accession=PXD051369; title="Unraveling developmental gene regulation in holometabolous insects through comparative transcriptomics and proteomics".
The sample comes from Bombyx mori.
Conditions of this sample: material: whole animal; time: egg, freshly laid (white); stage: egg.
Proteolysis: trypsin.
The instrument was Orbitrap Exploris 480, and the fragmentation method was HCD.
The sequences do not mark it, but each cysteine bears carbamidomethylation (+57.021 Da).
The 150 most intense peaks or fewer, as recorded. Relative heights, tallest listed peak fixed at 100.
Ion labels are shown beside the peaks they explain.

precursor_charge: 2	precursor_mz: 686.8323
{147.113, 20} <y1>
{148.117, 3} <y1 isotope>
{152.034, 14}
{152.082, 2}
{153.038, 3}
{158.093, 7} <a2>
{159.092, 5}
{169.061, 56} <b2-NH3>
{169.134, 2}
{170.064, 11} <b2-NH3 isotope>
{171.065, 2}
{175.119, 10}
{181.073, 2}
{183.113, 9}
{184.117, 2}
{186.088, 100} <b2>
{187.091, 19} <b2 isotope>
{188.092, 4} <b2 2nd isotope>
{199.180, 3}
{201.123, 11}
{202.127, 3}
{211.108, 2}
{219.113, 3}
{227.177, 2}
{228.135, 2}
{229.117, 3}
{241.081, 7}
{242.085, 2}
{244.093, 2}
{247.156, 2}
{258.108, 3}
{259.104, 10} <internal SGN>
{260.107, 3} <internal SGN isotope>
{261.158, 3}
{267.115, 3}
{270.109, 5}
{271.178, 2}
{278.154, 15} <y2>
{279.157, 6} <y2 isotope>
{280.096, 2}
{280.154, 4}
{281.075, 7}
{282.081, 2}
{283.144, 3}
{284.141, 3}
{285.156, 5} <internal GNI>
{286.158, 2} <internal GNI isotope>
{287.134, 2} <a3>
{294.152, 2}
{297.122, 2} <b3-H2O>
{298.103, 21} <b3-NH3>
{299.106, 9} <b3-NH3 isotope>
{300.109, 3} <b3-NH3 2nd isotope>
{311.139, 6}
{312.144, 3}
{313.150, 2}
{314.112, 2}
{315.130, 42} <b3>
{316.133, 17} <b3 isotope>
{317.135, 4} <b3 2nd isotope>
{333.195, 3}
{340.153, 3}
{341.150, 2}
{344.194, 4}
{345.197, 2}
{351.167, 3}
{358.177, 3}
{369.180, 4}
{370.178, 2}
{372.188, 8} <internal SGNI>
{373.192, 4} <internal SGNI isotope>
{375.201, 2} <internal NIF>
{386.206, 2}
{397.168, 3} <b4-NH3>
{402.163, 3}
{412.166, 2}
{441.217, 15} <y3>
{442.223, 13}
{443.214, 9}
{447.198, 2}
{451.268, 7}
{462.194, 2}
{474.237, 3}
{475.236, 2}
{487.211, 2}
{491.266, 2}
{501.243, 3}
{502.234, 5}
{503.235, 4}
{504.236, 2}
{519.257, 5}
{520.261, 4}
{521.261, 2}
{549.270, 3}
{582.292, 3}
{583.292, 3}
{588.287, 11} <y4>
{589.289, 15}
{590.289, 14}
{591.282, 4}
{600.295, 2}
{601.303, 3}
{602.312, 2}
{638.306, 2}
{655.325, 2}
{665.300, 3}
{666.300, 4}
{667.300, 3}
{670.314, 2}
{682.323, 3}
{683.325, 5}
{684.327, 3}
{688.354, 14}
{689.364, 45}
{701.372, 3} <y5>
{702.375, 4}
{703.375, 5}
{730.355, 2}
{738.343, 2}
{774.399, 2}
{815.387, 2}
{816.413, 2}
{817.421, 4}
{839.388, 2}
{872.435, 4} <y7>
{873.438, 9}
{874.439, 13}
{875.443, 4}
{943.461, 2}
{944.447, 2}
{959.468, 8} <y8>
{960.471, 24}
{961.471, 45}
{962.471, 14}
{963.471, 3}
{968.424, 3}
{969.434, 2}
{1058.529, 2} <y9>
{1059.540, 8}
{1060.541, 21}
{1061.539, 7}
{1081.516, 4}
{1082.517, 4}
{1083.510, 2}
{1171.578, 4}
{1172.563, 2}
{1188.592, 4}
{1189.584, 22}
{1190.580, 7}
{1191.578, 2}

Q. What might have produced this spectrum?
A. GQEVSGNIFYMK
Confidence in the match: secure

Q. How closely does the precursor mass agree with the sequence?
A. The expected m/z is 686.8319, making the error +0.6 ppm.

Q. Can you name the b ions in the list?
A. b2 and b3.

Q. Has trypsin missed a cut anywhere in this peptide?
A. Count: 0.

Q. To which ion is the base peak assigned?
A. The peak at m/z 186.088 belongs to b2, i.e. the first 2 residues (GQ), charge 1+.